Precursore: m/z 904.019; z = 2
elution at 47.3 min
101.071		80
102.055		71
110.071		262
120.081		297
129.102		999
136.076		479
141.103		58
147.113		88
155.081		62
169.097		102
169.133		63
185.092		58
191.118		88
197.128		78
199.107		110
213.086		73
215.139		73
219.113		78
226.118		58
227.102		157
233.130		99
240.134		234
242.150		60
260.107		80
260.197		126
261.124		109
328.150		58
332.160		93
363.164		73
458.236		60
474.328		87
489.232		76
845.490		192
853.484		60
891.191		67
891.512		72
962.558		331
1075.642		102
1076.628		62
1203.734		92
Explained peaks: 129.102 (y1-H2O); 136.076 (immonium Y); 962.558 (y8); 120.081 (immonium F); 845.490 (b8); 260.197 (y2); 1075.642 (y9); 1203.734 (y10); 191.118 (a2); 147.113 (y1); 474.328 (y4); 101.071 (immonium Q); 219.113 (b2); 489.232 (internal-PYID); 363.164 (b4); 458.236 (b5-H2O)
Proposed sequence: AFGSLQKLPYIDTLLK (0.99)
PTMs: none; Elemental formula: C86H139N19O23; Monoisotopic mass: 1806.0291 Da; Share of listed intensity explained: 59%; Bonds covered: 8 of 15; Protein match: Cytochrome b-c1 complex subunit 2, mitochondrial (LOC103510564, A0A3Q0J125); Taxon: Diaphorina citri; Precursor neutral mass: 1806.023 Da

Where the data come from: The sample material stems from Diaphorina citri. The study develops methods to extract endogenous peptides from the Asian citrus psyllid, the insect vector of the bacteria causing Huanglongbing, and describes its native peptidome with a focus on candidate neuropeptides. Phenol, chloroform/methanol and TCA/acetone extraction methods were compared. The analysis was done without digesting the sample with a protease. Tandem mass spectra were obtained on Orbitrap Fusion Lumos.